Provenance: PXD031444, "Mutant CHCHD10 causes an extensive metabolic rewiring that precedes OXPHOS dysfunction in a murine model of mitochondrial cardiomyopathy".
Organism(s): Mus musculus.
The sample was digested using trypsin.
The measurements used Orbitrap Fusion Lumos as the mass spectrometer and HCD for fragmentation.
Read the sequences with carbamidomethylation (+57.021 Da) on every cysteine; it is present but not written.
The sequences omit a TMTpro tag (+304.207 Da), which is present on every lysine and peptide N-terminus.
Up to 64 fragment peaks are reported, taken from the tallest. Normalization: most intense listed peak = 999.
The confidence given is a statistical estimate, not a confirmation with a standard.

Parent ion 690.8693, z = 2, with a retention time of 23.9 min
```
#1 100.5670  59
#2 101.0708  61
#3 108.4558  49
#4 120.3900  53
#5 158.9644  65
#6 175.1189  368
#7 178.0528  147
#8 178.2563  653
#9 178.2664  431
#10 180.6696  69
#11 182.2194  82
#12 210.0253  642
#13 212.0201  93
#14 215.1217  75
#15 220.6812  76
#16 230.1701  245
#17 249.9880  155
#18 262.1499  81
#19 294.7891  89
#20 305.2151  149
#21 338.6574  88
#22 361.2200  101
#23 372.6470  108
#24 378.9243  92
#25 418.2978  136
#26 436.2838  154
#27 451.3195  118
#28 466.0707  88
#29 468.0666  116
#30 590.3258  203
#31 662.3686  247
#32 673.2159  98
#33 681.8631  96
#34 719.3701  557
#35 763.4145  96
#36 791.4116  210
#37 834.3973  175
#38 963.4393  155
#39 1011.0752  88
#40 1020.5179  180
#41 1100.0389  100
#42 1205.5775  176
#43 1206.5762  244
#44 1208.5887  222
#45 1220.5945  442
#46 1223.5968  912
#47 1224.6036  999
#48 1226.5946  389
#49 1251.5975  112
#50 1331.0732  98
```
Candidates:
1. IEDETQVSR [confident, 99%]
Modifications: only the fixed ones | Formula: C51[13C]7H98N14[15N]2O22 | Monoisotopic mass: 1379.7217 Da | Precursor error: +1.7 ppm | Share of listed intensity explained: 27% | Bonds covered: 7 of 8 | Protein: Mediator of RNA polymerase II transcription subunit 22 (Med22, Q62276) | Location: 42-50 | Organism: Mus musculus | Observed mass: 1379.724 Da
Peak labels: 175.1189 y1+ +R, 262.1499 y2+ +S, 361.2200 y3+ +V, 590.3258 y5+ +TQ, 719.3701 y6+ +E, 834.3973 y7+ +D, 963.4393 y8+ +E, 418.2978 b1+ +I, 662.3686 b3+ +ED, 791.4116 b4+ +E, 1020.5179 b6+ +TQ, 763.4145 a4+, 681.8631 prec-H2O++, 101.0708 immonium Q, 305.2151 intact tag